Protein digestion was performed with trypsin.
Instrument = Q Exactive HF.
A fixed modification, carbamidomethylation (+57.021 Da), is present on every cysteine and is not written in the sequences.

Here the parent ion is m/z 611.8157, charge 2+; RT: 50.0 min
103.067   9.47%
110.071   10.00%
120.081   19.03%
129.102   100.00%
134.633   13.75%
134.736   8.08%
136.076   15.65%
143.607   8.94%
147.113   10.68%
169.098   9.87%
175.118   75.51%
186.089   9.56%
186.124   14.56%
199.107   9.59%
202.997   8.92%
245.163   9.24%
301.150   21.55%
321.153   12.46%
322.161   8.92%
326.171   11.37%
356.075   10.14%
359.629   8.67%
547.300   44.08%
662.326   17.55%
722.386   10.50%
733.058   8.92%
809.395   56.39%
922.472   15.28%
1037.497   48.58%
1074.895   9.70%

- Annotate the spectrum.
  m/z 175.12: y1 +R
m/z 547.30: y4 +LVC
m/z 662.33: y5 +D
m/z 809.40: y6 +F
m/z 922.47: y7 +L
m/z 1037.50: y8 +D
m/z 186.12: b2 +GK
m/z 301.15: b3 +D
m/z 169.10: b2-17
m/z 120.08: imm. F

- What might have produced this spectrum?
  GKDLFDLVCR
ID confidence: 99%

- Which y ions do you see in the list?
  y1, y4, y5, y6, y7 and y8.

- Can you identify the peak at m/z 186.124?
  The peak at m/z 186.124 comes from b2, that is, the first 2 residues (GK), charge 1+.

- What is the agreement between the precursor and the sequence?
  Calculated m/z 611.8161 implies an error of -0.6 ppm.

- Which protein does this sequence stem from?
  Merlin (NF2, P35240), residues 43 to 52.